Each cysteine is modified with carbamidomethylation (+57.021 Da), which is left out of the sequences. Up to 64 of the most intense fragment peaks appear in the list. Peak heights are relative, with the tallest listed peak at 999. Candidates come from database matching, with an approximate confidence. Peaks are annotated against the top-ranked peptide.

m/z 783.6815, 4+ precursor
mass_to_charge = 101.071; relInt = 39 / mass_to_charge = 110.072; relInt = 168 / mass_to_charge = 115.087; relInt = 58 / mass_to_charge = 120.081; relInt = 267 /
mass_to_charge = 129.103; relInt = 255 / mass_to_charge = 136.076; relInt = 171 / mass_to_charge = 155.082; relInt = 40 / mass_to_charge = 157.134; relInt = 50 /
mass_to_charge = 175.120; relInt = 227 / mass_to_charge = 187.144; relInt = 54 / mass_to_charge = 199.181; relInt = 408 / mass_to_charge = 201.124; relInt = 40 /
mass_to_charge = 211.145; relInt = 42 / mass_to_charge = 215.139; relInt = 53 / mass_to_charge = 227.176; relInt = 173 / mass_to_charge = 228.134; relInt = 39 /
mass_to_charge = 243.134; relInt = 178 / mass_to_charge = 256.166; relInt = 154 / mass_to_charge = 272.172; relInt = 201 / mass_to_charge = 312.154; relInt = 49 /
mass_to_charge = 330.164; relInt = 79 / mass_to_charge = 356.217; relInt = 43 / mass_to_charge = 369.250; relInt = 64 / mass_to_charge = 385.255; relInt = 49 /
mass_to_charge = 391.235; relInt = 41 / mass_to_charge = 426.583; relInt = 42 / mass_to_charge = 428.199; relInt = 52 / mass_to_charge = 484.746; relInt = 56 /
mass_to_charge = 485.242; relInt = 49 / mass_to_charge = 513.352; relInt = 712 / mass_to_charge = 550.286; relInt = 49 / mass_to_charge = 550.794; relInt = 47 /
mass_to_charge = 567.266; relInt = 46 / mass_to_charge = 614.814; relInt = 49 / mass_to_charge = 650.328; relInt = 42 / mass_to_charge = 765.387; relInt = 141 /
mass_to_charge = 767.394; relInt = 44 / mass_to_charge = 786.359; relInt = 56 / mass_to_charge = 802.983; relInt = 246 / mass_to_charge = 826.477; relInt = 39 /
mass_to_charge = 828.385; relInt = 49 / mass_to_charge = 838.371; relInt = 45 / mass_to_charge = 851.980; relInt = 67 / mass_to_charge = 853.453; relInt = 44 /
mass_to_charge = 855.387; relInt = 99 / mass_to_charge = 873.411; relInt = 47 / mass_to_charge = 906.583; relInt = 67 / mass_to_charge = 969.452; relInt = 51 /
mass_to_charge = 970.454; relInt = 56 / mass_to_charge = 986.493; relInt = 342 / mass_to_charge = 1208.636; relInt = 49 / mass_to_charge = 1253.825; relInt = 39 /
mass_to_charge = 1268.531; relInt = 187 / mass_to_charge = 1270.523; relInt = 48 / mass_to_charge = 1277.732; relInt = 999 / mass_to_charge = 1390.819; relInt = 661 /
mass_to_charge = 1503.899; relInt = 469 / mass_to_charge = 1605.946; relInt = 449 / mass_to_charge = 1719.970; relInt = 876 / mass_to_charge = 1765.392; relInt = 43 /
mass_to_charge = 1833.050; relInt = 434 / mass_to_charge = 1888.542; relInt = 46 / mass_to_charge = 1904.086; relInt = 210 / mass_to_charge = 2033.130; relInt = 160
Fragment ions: 1277.732: y11, 1719.970: y15, 513.352: y4, 1390.819: y12, 1503.899: y13, 1833.050: y16, 199.181: internal LL-CO, 986.493: b10, 802.983: y14^2, 175.120: y1, 1904.086: y17, 243.134: internal LE, 227.176: internal LL, 2033.130: y18, 855.387: b9-H2O, 330.164: internal LDT, 851.980: y15-NH3^2, 484.746: b10-H2O^2, 786.359: b8, 970.454: b10-NH3+i, 187.144: internal TI-CO, 215.139: internal TI, 428.199: b9-H2O^2, 969.452: b10-NH3, 385.255: y3, 485.242: b10-NH3^2, 550.286: b11^2, 312.154: internal LDT-H2O, 614.814: b12^2, 873.411: b9, 356.217: y6-H2O^2, 650.328: b13^2, 211.145: internal LP, 426.583: y11^3, 201.124: internal SL, 826.477: y7
Possible identities:
* (+43.01)-KEGNASGVSLLEALDTILPPTRPTDKPLR: toss-up, 60%
Observed mass: 3130.697 Da

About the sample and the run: Species sampled: Homo sapiens. Sample conditions: strain: MCF7; material: whole cell lysate; extract: affinity pull-down on immobilised UNC0965 (biotinylated UNC0638). Peptides were generated by digestion with trypsin. MS/MS acquired on Q Exactive. Fragment m/z values are singly charged equivalents where a charge could be assigned, and as recorded otherwise.